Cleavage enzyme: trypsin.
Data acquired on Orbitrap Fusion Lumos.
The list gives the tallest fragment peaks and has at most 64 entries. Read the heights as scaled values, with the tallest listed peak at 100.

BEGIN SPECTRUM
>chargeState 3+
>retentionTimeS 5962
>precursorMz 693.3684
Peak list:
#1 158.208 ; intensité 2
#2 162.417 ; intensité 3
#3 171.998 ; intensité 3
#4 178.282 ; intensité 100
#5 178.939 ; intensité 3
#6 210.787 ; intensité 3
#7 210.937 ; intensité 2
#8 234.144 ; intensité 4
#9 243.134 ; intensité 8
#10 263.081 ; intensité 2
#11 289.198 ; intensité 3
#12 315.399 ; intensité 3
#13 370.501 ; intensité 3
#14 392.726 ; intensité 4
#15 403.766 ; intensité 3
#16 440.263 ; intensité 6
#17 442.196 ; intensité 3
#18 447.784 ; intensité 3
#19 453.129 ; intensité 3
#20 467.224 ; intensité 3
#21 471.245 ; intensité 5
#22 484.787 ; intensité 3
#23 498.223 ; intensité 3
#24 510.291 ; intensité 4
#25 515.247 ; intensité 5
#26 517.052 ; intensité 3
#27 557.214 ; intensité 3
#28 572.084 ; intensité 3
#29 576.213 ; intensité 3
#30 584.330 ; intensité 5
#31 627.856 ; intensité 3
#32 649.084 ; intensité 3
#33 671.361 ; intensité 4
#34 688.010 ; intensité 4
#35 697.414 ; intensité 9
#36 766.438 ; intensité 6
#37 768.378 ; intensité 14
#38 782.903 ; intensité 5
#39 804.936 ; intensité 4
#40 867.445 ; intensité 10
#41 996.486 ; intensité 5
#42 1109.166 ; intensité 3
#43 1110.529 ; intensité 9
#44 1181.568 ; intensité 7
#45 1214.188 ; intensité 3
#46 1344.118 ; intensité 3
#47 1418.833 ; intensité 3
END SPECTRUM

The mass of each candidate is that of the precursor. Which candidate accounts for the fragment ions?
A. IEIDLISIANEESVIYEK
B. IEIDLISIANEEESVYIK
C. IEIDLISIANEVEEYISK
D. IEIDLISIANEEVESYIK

Which one? C, IEIDLISIANEVEEYISK. Matching b and y ions: 8 for A, 8 for B, 11 for C and 9 for D.

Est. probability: 99%
Assignments: y2 at 234.144; y4 at 510.291; y6 at 768.378; y7 at 867.445; y8 at 996.486; y9 at 1110.529; y10 at 1181.568; b2 at 243.134; b4 at 471.245; b5 at 584.330; b6 at 697.414; b7-18 at 766.438